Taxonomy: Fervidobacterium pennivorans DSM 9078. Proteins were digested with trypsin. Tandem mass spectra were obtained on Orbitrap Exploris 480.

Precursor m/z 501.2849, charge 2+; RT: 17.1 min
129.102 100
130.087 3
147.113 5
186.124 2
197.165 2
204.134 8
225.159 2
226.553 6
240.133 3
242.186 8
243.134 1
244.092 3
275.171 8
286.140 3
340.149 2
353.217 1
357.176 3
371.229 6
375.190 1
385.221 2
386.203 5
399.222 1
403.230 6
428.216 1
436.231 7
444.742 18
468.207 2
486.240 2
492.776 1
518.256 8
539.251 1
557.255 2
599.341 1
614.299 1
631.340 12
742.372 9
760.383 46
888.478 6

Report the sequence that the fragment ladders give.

The precursor is at m/z 501.2849, its charge is 2+, and its neutral mass is 1000.555 Da.

The y series is read from the C-terminus and starts from water plus a proton (19.018):
y1 147.113: +128.095 = K
y2 204.134: +57.021 = G
y3 275.171: +71.037 = A
y4 403.230: +128.059 = Q
y5 518.256: +115.026 = D
y6 631.340: +113.084 = L/I
y7 760.383: +129.043 = E
y8 888.478: +128.095 = K
Whole peptide (MH+) minus the last y ion: 113.08 = L/I

b series from the N-terminal end, starting value H+ (1.007):
b2 242.186: +241.179 = a mass that would fit K + L/I
b3 371.229: +129.043 = E
b5 599.341: +228.112 = a mass that would fit D + L/I, or E + V, or M + P

LKELDQAGK is the matched peptide, and its calculated mass is 1000.555 Da. Caveat: nothing in these steps tells L from I.

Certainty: 99%
Peak assignments: 129.102 y1-H2O+ | 760.383 y7+ | 444.742 y8++ | 631.340 y6+ | 742.372 y7-H2O+ | 204.134 y2+ | 242.186 b2+ | 518.256 y5+ | 275.171 y3+ | 436.231 y8-NH3++ | 888.478 y8+ | 371.229 b3+ | 403.230 y4+ | 147.113 y1+ | 386.203 y4-NH3+ | 357.176 internal LDQ | 130.087 y1-NH3+ | 244.092 internal DQ | 225.159 b2-NH3+ | 385.221 y4-H2O+ | 186.124 y2-H2O+ | 353.217 b3-H2O+ | 599.341 b5+ | 492.776 parent-NH3++ | 243.134 internal EL | 428.216 internal LDQA